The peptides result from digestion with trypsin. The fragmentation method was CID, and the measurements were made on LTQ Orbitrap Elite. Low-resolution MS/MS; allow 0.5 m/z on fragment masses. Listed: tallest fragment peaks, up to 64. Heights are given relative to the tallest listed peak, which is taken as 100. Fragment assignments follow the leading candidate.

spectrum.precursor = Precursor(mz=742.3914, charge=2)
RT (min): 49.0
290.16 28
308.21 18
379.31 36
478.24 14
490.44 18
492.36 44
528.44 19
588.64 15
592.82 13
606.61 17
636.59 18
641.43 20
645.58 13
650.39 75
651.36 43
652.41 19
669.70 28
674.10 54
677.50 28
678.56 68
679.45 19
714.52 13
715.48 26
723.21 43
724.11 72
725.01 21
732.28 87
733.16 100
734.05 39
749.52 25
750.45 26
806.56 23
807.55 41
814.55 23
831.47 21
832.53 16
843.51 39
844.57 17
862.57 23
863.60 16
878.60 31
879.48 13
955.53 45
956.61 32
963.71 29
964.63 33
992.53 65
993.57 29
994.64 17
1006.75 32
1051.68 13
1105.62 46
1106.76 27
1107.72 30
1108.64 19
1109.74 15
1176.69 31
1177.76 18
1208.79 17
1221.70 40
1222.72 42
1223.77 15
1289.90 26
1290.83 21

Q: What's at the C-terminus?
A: Lysine (K)

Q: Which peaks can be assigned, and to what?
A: 733.16: p-H2O++, 678.56: b6, 992.53: y8, 674.10: y12++, 1105.62: y9, 492.36: b5, 807.55: b7, 379.31: b4, 1006.75: b9, 1176.69: y10, 878.60: b8, 993.57: y8 iso1, 677.50: y6, 290.16: b3-H2O, 1106.76: y9 iso1, 1289.90: y11, 806.56: y7, 1290.83: y11 iso1, 679.45: b6 iso1, 308.21: b3, 1177.76: y10 iso1, 1208.79: b11, 478.24: y4, 645.58: y11++, 879.48: b8 iso1

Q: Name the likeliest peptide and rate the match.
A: HGLALWEAKMAEK
Reliability: 99%
Runners-up: none

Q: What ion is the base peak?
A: m/z 733.16 represents p-H2O++, namely the whole peptide after loss of water.

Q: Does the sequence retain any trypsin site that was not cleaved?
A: 1, after K9.